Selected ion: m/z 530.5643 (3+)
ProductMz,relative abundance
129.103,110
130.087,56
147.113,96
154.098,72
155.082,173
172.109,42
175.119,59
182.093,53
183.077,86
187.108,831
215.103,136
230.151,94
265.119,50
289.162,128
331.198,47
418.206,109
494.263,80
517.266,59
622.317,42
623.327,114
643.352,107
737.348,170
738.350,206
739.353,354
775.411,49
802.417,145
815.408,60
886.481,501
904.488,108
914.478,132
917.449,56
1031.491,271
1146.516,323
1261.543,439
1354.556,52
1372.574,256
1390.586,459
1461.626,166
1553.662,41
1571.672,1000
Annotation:
y1 +R	175.119
y3 +GG	289.162
y4 +E	418.206
y7 +REV	802.417
y8 +D	917.449
y9 +N	1031.491
y10 +D	1146.516
y11 +D	1261.543
y12 +E	1390.586
y13 +A	1461.626
y12-H2O	1372.574
b2-H2O	182.093
b2-NH3	183.077
a2	172.109
Putative peptide: QAEDDNDREVEGGR
P(correct): 0.99
Elemental formula: C60H96N22O29
Theoretical neutral mass: 1588.6714 Da
Mass error: -0.2 ppm
Share of listed intensity explained: 35%
Cleavages seen: 10 of 13
Observed mass: 1588.671 Da
Residues the ladder does not order: R8-V10

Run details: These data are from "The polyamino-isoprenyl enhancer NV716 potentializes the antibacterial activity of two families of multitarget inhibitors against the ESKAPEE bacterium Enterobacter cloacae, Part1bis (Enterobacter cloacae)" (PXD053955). This one is from Enterobacter cloacae. The sample: strain: ATCC 23355; material: cell lysate; extract: streptavidin enrichment of click-labelled proteins. The protease used was trypsin. Instrument for these spectra: Q Exactive Plus. Fragments with a clear isotope pattern were recalculated as singly charged ions.